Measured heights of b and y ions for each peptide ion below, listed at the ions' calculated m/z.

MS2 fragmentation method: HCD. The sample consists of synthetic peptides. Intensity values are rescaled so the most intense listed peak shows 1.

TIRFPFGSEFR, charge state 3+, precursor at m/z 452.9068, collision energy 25
- 595.283 (Intensität 1.000) y5
- 571.791 (Intensität 0.633) y9²⁺
- 308.184 (Intensität 0.471) b5²⁺
- 518.309 (Intensität 0.445) b4
- 322.187 (Intensität 0.208) y2
- 538.262 (Intensität 0.178) y4
- 628.333 (Intensität 0.146) y10²⁺
- 742.352 (Intensität 0.132) y6
- 451.230 (Intensität 0.127) y3
- 259.658 (Intensität 0.089) b4²⁺
- 381.719 (Intensität 0.081) b6²⁺
- 762.430 (Intensität 0.065) b6
- 371.240 (Intensität 0.060) b3
- 269.635 (Intensität 0.051) y4²⁺
- 215.139 (Intensität 0.050) b2
- 420.206 (Intensität 0.046) y7²⁺
- 819.451 (Intensität 0.043) b7
- 410.229 (Intensität 0.038) b7²⁺
- 175.119 (Intensität 0.028) y1
- 298.145 (Intensität 0.024) y5²⁺
- 453.745 (Intensität 0.018) b8²⁺
- 839.405 (Intensität 0.012) y7
- 493.740 (Intensität 0.012) y8²⁺
- 615.361 (Intensität 0.009) b5
- 906.483 (Intensität 0.006) b8
- 186.124 (Intensität 0.005) b3²⁺
- 986.473 (Intensität 0.004) y8
- 226.119 (Intensität 0.003) y3²⁺
- 1035.526 (Intensität 0.001) b9
- 371.680 (Intensität 0.001) y6²⁺

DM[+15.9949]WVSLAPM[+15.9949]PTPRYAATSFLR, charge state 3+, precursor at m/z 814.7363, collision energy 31
- 947.996 (Intensität 1.000) y17²⁺
- 263.070 (Intensität 0.814) b2
- 812.419 (Intensität 0.501) y14²⁺
- 449.149 (Intensität 0.491) b3
- 997.530 (Intensität 0.326) y18²⁺
- 847.938 (Intensität 0.247) y15²⁺
- 1090.570 (Intensität 0.167) y19²⁺
- 904.480 (Intensität 0.156) y16²⁺
- 175.119 (Intensität 0.110) y1
- 548.217 (Intensität 0.108) b4
- 690.375 (Intensität 0.068) y12²⁺
- 928.489 (Intensität 0.043) y8
- 1084.590 (Intensität 0.037) y9
- 591.325 (Intensität 0.026) y10²⁺

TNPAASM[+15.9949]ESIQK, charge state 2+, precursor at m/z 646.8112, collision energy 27
- 539.266 (Intensität 1.000) y10²⁺
- 1077.525 (Intensität 0.159) y10
- 216.098 (Intensität 0.136) b2
- 909.435 (Intensität 0.099) y8
- 838.398 (Intensität 0.085) y7
- 980.472 (Intensität 0.037) y9
- 384.188 (Intensität 0.026) b4
- 147.113 (Intensität 0.020) y1
- 455.221 (Intensität 0.019) y8²⁺
- 455.225 (Intensität 0.019) b5
- 275.171 (Intensität 0.018) y2
- 475.287 (Intensität 0.018) y4
- 751.365 (Intensität 0.018) y6
- 596.287 (Intensität 0.016) y11²⁺
- 604.330 (Intensität 0.015) y5
- 313.151 (Intensität 0.011) b3
- 388.255 (Intensität 0.007) y3
- 542.257 (Intensität 0.003) b6
- 490.740 (Intensität 0.003) y9²⁺
- 818.335 (Intensität 0.003) b8
- 1146.510 (Intensität 0.002) b11
- 905.367 (Intensität 0.002) b9
- 1018.451 (Intensität 0.002) b10
- 689.292 (Intensität 0.002) b7
- 419.702 (Intensität 0.001) y7²⁺

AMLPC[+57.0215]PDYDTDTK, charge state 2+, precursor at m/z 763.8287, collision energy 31
- 954.405 (Intensität 1.000) y8
- 1211.489 (Intensität 0.858) y10
- 606.248 (Intensität 0.818) y10²⁺
- 203.085 (Intensität 0.664) b2
- 662.790 (Intensität 0.236) y11²⁺
- 1114.436 (Intensität 0.189) y9
- 248.160 (Intensität 0.152) y2
- 742.325 (Intensität 0.120) y6
- 557.721 (Intensität 0.119) y9²⁺
- 464.235 (Intensität 0.098) y4
- 316.169 (Intensität 0.078) b3
- 1324.573 (Intensität 0.032) y11
- 579.262 (Intensität 0.030) y5
- 147.113 (Intensität 0.029) y1
- 857.352 (Intensität 0.025) y7

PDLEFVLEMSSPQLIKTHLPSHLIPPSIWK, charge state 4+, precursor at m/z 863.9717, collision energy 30
- 727.414 (Intensität 1.000) y6
- 213.087 (Intensität 0.674) b2
- 455.214 (Intensität 0.490) b4
- 602.282 (Intensität 0.474) b5
- 701.350 (Intensität 0.453) b6
- 918.179 (Intensität 0.407) y24³⁺
- 326.171 (Intensität 0.369) b3
- 637.866 (Intensität 0.264) y11²⁺
- 735.768 (Intensität 0.263) y19³⁺
- 943.477 (Intensität 0.246) b8
- 333.192 (Intensität 0.241) y2
- 880.484 (Intensität 0.240) y23³⁺
- 840.498 (Intensität 0.238) y7
- 814.435 (Intensität 0.237) b7
- 1103.149 (Intensität 0.220) y19²⁺
- 877.509 (Intensität 0.167) y15²⁺
- 147.113 (Intensität 0.155) y1
- 837.470 (Intensität 0.153) y22³⁺
- 1274.726 (Intensität 0.147) y11
- 793.790 (Intensität 0.137) y21³⁺
- 1190.181 (Intensität 0.131) y21²⁺
- 951.202 (Intensität 0.128) y25³⁺
- 813.462 (Intensität 0.105) y14²⁺
- 1043.239 (Intensität 0.101) y27³⁺
- 1000.224 (Intensität 0.095) y26³⁺
- 909.491 (Intensität 0.072) b24³⁺
- 545.824 (Intensität 0.071) y9²⁺
- 953.582 (Intensität 0.069) y8
- 762.938 (Intensität 0.067) y13²⁺
- 764.779 (Intensität 0.060) y20³⁺
- 914.482 (Intensität 0.058) b16²⁺
- 630.361 (Intensität 0.042) y5

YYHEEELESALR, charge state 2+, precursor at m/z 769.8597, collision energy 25
- 606.796 (Intensität 1.000) y10²⁺
- 1075.527 (Intensität 0.175) y9
- 464.193 (Intensität 0.170) b3
- 946.484 (Intensität 0.127) y8
- 688.328 (Intensität 0.115) y11²⁺
- 593.235 (Intensität 0.076) b4
- 817.441 (Intensität 0.066) y7
- 1212.585 (Intensität 0.065) y10
- 446.272 (Intensität 0.054) y4
- 688.399 (Intensität 0.052) y6
- 575.315 (Intensität 0.044) y5
- 722.278 (Intensität 0.041) b5
- 851.321 (Intensität 0.034) b6
- 1093.447 (Intensität 0.025) b8
- 175.119 (Intensität 0.024) y1
- 964.405 (Intensität 0.021) b7
- 327.134 (Intensität 0.016) b2
- 359.240 (Intensität 0.012) y3
- 288.203 (Intensität 0.010) y2
- 1364.600 (Intensität 0.008) b11
- 1180.479 (Intensität 0.006) b9
- 1251.516 (Intensität 0.005) b10
- 1375.649 (Intensität 0.002) y11
- 590.743 (Intensität 0.001) b9²⁺

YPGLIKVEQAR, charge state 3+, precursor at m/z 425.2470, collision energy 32
- 507.309 (Intensität 1.000) y9²⁺
- 602.326 (Intensität 0.970) y5
- 730.421 (Intensität 0.869) y6
- 503.257 (Intensität 0.715) y4
- 555.835 (Intensität 0.642) y10²⁺
- 365.714 (Intensität 0.385) y6²⁺
- 374.215 (Intensität 0.294) y3
- 843.505 (Intensität 0.257) y7
- 422.256 (Intensität 0.244) y7²⁺
- 175.119 (Intensität 0.226) y1
- 478.798 (Intensität 0.118) y8²⁺
- 246.156 (Intensität 0.088) y2
- 261.123 (Intensität 0.080) b2
- 431.229 (Intensität 0.035) b4
- 956.589 (Intensität 0.026) y8
- 544.313 (Intensität 0.021) b5
- 318.145 (Intensität 0.016) b3
- 301.666 (Intensität 0.013) y5²⁺

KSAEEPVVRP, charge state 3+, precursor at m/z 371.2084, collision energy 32
- 371.240 (Intensität 1.000) y3
- 470.309 (Intensität 0.352) y4
- 567.361 (Intensität 0.262) y5
- 545.257 (Intensität 0.199) b5
- 284.184 (Intensität 0.135) y5²⁺
- 416.214 (Intensität 0.129) b4
- 116.071 (Intensität 0.078) y1
- 272.172 (Intensität 0.075) y2
- 287.171 (Intensität 0.038) b3
- 642.309 (Intensität 0.024) b6
- 216.134 (Intensität 0.020) b2
- 186.124 (Intensität 0.005) y3²⁺

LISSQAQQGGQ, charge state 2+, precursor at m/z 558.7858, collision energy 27
- 147.076 (Intensität 1.000) y1
- 970.495 (Intensität 0.690) b10
- 389.178 (Intensität 0.069) y4
- 261.119 (Intensität 0.054) y3
- 227.175 (Intensität 0.050) b2
- 204.098 (Intensität 0.048) y2
- 517.237 (Intensität 0.027) y5
- 588.274 (Intensität 0.022) y6
- 600.335 (Intensität 0.020) b6
- 314.207 (Intensität 0.015) b3
- 728.394 (Intensität 0.015) b7
- 856.452 (Intensität 0.012) b8
- 529.298 (Intensität 0.012) b5
- 890.396 (Intensität 0.011) y9
- 913.474 (Intensität 0.008) b9
- 803.364 (Intensität 0.005) y8
- 716.332 (Intensität 0.005) y7
- 401.239 (Intensität 0.005) b4

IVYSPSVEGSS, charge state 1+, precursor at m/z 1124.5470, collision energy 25
- 662.299 (Intensität 1.000) y7
- 749.331 (Intensität 0.326) y8
- 746.408 (Intensität 0.155) b7
- 875.451 (Intensität 0.155) b8
- 912.395 (Intensität 0.150) y9
- 647.340 (Intensität 0.091) b6
- 463.255 (Intensität 0.091) b4
- 1019.504 (Intensität 0.078) b10
- 932.472 (Intensität 0.055) b9
- 376.223 (Intensität 0.034) b3
- 213.160 (Intensität 0.033) b2
- 560.308 (Intensität 0.024) b5
- 478.214 (Intensität 0.024) y5
- 379.146 (Intensität 0.020) y4
- 565.246 (Intensität 0.008) y6
- 1011.463 (Intensität 0.008) y10
- 250.103 (Intensität 0.003) y3

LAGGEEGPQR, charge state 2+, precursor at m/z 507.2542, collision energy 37
- 829.380 (Intensität 1.000) y8
- 457.252 (Intensität 0.479) y4
- 900.417 (Intensität 0.471) y9
- 586.294 (Intensität 0.287) y5
- 185.128 (Intensität 0.229) b2
- 772.358 (Intensität 0.137) y7
- 175.119 (Intensität 0.114) y1
- 400.230 (Intensität 0.093) y3
- 715.337 (Intensität 0.066) y6
- 242.150 (Intensität 0.027) b3
- 303.178 (Intensität 0.014) y2
- 299.171 (Intensität 0.009) b4
- 428.214 (Intensität 0.006) b5
- 386.683 (Intensität 0.002) y7²⁺

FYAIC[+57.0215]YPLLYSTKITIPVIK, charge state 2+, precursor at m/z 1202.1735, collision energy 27
- 456.318 (Intensität 1.000) y4
- 1585.993 (Intensität 0.758) y14
- 382.176 (Intensität 0.365) b3
- 1262.772 (Intensität 0.317) y11
- 955.047 (Intensität 0.240) y16²⁺
- 818.354 (Intensität 0.190) b6
- 1011.589 (Intensität 0.189) y17²⁺
- 1099.708 (Intensität 0.179) y10
- 655.291 (Intensität 0.150) b5
- 793.500 (Intensität 0.146) y14²⁺
- 1948.029 (Intensität 0.135) b16
- 1909.087 (Intensität 0.130) y16
- 1375.856 (Intensität 0.119) y12
- 1047.108 (Intensität 0.119) y18²⁺
- 311.139 (Intensität 0.112) b2
- 1749.056 (Intensität 0.099) y15
- 495.260 (Intensität 0.096) b4
- 670.450 (Intensität 0.093) y6
- 260.197 (Intensität 0.084) y2
- 1028.491 (Intensität 0.084) b8
- 875.032 (Intensität 0.080) y15²⁺
- 1141.575 (Intensität 0.075) b9
- 569.402 (Intensität 0.068) y5
- 783.534 (Intensität 0.056) y7
- 1129.121 (Intensität 0.052) b19²⁺
- 915.407 (Intensität 0.051) b7
- 1304.638 (Intensität 0.043) b10
- 1488.940 (Intensität 0.040) y13
- 911.629 (Intensität 0.040) y8
- 147.113 (Intensität 0.033) y1

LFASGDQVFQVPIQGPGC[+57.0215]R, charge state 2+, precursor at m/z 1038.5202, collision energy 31
- 884.441 (Intensität 1.000) y8
- 1258.636 (Intensität 0.325) y11
- 546.245 (Intensität 0.201) y5
- 983.509 (Intensität 0.200) y9
- 1111.568 (Intensität 0.130) y10
- 1357.704 (Intensität 0.093) y12
- 674.304 (Intensität 0.089) y6
- 261.160 (Intensität 0.088) b2
- 818.404 (Intensität 0.084) b8
- 489.224 (Intensität 0.059) y4
- 719.336 (Intensität 0.042) b7
- 1093.531 (Intensität 0.039) b10
- 332.197 (Intensität 0.036) b3
- 1485.763 (Intensität 0.030) y13
- 965.473 (Intensität 0.028) b9
- 175.119 (Intensität 0.028) y1
- 591.277 (Intensität 0.026) b6
- 787.388 (Intensität 0.024) y7
- 1289.652 (Intensität 0.021) b12
- 1657.812 (Intensität 0.021) y15

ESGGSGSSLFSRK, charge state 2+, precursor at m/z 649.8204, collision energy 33
- 881.484 (Intensität 1.000) y8
- 537.314 (Intensität 0.889) y4
- 541.783 (Intensität 0.888) y11²⁺
- 737.430 (Intensität 0.737) y6
- 585.299 (Intensität 0.736) y12²⁺
- 1082.559 (Intensität 0.542) y11
- 390.246 (Intensität 0.530) y3
- 824.462 (Intensität 0.493) y7
- 968.516 (Intensität 0.431) y9
- 484.762 (Intensität 0.347) y9²⁺
- 513.272 (Intensität 0.302) y10²⁺
- 1025.537 (Intensität 0.291) y10
- 441.246 (Intensität 0.218) y8²⁺
- 217.082 (Intensität 0.172) b2
- 147.113 (Intensität 0.132) y1
- 303.214 (Intensität 0.128) y2
- 412.735 (Intensität 0.082) y7²⁺
- 1152.528 (Intensität 0.075) b12
- 1169.591 (Intensität 0.071) y12
- 331.125 (Intensität 0.047) b4
- 274.103 (Intensität 0.046) b3
- 369.219 (Intensität 0.041) y6²⁺
- 418.157 (Intensität 0.038) b5
- 562.210 (Intensität 0.031) b7
- 475.178 (Intensität 0.025) b6
- 762.326 (Intensität 0.020) b9